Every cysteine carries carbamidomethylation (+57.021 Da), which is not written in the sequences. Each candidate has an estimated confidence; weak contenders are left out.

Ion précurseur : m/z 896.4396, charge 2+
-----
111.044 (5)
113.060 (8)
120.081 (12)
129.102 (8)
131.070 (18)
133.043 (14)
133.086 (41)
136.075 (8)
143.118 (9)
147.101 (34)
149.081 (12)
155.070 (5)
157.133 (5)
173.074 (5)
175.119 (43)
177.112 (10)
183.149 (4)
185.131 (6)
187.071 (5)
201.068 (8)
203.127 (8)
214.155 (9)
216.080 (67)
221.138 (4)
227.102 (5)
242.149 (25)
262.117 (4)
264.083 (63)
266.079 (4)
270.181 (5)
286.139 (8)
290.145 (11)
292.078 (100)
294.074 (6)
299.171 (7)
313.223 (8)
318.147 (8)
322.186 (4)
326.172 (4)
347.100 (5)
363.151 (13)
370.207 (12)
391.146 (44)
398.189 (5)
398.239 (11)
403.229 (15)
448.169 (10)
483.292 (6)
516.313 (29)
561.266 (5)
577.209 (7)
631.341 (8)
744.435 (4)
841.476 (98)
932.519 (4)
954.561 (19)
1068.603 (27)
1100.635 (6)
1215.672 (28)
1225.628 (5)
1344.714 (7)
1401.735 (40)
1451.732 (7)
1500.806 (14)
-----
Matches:
1. CMVGEFNLPLDIIDR [99%]
Modified residues: only the fixed ones
Formula: C78H126N20O24S2
Theoretical neutral mass: 1790.8695 Da
Matched intensity: 60%
Cleavages seen: 12 of 14
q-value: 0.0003
Protein's organism: Arabidopsis thaliana
Cleavage: one end was not made by the enzyme
Order taken from the database: C1-M2, P9-L10
Peaks accounted for: y1 +R = 175.119, y2 +D = 290.145, y3 +I = 403.229, y4 +I = 516.313, y5 +D = 631.341, y7 +PL = 841.476, y8 +L = 954.561, y9 +N = 1068.603, y10 +F = 1215.672, y11 +E = 1344.714, y12 +G = 1401.735, y13 +V = 1500.806, b2 +CM = 292.078, b3 +V = 391.146, b4 +G = 448.169, b5 +E = 577.209, a1 = 133.043, a2 = 264.083, a3 = 363.151, internal-GE = 187.071, internal-FN = 262.117, internal-VGE = 286.139, internal-PLD = 326.172, imm(F) = 120.081

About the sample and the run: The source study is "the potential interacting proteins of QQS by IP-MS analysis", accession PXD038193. The sample originates from Arabidopsis thaliana. Sample details: material: anthers; time: flower stage 12-15; genotype: wild type; extract: anti-FLAG immunoprecipitation. The protease used was trypsin. Instrument: LTQ, HCD.